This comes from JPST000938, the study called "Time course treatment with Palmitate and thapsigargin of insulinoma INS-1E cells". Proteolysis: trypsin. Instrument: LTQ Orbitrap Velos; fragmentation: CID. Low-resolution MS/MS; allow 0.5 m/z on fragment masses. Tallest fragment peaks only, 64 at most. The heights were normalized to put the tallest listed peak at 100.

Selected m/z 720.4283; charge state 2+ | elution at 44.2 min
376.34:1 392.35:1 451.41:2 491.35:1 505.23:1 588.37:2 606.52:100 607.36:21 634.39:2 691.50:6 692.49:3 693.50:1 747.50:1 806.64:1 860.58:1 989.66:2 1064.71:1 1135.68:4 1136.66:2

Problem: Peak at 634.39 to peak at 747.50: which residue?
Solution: The gap amounts to 113.11; the matching residue is leucine or isoleucine (L/I) at residue mass 113.08.

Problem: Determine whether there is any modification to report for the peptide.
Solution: Yes, the following: an iTRAQ 8-plex tag on the N-terminus and an iTRAQ 8-plex tag on K7.

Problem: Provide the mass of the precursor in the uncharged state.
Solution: 1438.842 Da, i.e. (m/z − 1.00728) × 2.

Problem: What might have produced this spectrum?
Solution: [+304.2054]-AEEILEK[+304.2054], 99%

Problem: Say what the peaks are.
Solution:
606.52: a3+
634.39: b3+
451.41: y1+
989.66: b6+
747.50: b4+
376.34: b1+
860.58: b5+

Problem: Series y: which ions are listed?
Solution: y1.

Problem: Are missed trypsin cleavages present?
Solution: Missed sites: 0.